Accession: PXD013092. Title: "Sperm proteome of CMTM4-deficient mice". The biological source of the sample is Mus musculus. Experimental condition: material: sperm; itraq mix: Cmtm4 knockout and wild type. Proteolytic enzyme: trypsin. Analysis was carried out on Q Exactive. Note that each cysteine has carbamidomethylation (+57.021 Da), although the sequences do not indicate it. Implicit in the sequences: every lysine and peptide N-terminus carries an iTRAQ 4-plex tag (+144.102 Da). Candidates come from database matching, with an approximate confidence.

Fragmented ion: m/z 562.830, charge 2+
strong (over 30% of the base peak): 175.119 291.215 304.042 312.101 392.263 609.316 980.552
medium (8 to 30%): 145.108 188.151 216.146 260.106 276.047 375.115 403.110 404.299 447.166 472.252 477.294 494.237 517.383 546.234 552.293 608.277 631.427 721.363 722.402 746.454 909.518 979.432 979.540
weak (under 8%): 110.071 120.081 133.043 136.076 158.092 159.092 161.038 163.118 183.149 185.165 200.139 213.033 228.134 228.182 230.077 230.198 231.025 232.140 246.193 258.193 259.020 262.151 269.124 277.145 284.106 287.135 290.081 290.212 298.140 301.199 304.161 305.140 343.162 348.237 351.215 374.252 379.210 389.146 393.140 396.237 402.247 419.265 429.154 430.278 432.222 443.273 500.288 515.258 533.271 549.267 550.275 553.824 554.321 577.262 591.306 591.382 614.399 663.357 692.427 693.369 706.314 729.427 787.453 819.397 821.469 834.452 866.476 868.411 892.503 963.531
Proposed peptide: YADNILK [70%]; else AYDNILK [25%]
These differ by one swap of neighbours.
Precursor neutral mass: 1123.645 Da
Annotated peaks for the leading candidate:
- 291.215: y1 +K
- 404.299: y2 +L
- 517.383: y3 +I
- 631.427: y4 +N
- 746.454: y5 +D
- 379.210: b2 +YA
- 494.237: b3 +D
- 608.277: b4 +N
- 721.363: b5 +I
- 834.452: b6 +L
- 614.399: y4-NH3
- 729.427: y5-NH3
- 351.215: a2
- 693.369: a5
- 553.824: prec-H2O++
- 554.321: prec-NH3++
- 343.162: internal-DNI
- 136.076: Y immonium
- 145.108: intact tag